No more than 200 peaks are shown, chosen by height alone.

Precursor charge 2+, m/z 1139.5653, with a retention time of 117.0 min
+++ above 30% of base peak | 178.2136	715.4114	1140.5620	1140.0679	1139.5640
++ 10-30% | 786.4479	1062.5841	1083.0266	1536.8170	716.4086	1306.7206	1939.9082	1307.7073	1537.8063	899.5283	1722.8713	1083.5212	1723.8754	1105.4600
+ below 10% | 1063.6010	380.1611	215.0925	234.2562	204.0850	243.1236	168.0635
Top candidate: LPQGC[+57.0215]GEQ[+0.9840]TMIYLAPTLAASR 0.85
Modifications: carbamidomethylation on C5 and deamidation on Q8; Elemental formula: C98H160N26O32S2; Precursor error: +1.2 ppm; Share of listed intensity explained: 63%; Backbone bonds with an ion: 9 of 20; Measured neutral mass: 2277.116 Da; Residues whose order the peaks leave open: P2-Q3, G4-C5, G6-E7, Q8-T9, M10-I11, P15-R21
Peak identities:
y7	715.4114
y7 isotope	716.4086
y8	786.4479
y9	899.5283
y10	1062.5841
y20++	1083.0266
y20++ isotope	1083.5212
p++	1139.5640
p++ isotope	1140.0679
p++ 2nd isotope	1140.5620
y12	1306.7206
y14	1536.8170
y16	1722.8713
y16 isotope	1723.8754
y18	1939.9082

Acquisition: The sample is from Macaca mulatta. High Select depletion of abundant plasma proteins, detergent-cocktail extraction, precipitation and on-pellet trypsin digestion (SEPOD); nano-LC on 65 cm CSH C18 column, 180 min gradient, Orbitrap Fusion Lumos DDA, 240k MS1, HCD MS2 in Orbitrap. Sample details: material: depleted plasma; health: cortical injury of primary motor cortex; time: 14 days after injury (before second infusion). The enzyme used for digestion was trypsin. Instrument: Orbitrap Fusion Lumos (fragmentation by HCD).